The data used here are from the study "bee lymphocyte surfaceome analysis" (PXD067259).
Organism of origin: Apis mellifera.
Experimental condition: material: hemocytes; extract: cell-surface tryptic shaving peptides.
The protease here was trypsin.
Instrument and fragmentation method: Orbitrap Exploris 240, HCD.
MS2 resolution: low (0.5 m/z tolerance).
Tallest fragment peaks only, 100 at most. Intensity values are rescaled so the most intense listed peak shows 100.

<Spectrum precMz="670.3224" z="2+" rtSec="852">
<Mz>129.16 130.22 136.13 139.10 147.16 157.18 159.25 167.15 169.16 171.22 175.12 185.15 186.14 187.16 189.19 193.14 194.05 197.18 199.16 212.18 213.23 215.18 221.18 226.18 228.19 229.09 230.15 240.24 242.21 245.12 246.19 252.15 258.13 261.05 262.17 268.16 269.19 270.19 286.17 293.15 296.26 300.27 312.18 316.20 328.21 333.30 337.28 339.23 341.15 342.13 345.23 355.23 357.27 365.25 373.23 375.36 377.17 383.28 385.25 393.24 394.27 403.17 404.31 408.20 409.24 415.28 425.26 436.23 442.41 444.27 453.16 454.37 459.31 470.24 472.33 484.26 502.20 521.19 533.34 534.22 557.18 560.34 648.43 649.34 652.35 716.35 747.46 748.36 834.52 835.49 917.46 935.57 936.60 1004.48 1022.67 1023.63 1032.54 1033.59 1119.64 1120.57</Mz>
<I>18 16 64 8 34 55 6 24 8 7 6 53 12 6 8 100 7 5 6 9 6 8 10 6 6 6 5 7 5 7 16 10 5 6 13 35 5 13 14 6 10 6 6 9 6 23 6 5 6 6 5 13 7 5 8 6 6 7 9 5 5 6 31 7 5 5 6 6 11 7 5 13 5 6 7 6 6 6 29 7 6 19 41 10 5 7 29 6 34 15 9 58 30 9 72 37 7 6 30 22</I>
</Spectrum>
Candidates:
1. GYPSTSVDEASVK, 0.99
Mass error: -0.1 ppm; Cleavages seen: 11 of 12; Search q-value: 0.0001; Source protein: Collagen alpha-1(IV) chain isoform X1 (LOC725926, A0A7M7G9D4); Residues: 276-288
Identified fragments:
- 193.14: a(2)
- 1022.67: y(10)
- 136.13: immonium Y
- 935.57: y(9)
- 648.43: y(6)
- 1023.63: y(10) isotope
- 147.16: y(1)
- 834.52: y(8)
- 404.31: y(4)
- 936.60: y(9) isotope
- 1119.64: y(11)
- 747.46: y(7)
- 533.34: y(5)
- 333.30: y(3)
- 1120.57: y(11) isotope
- 560.34: y(11)²⁺
- 129.16: y(1)-H2O
- 246.19: y(2)
- 835.49: y(8) isotope
- 649.34: y(6) isotope
- 221.18: b(2)
- 1004.48: y(10)-H2O
- 917.46: y(9)-H2O
- 534.22: y(5) isotope
- 377.17: a(4)
- 300.27: b(3)-H2O
- 748.36: y(7) isotope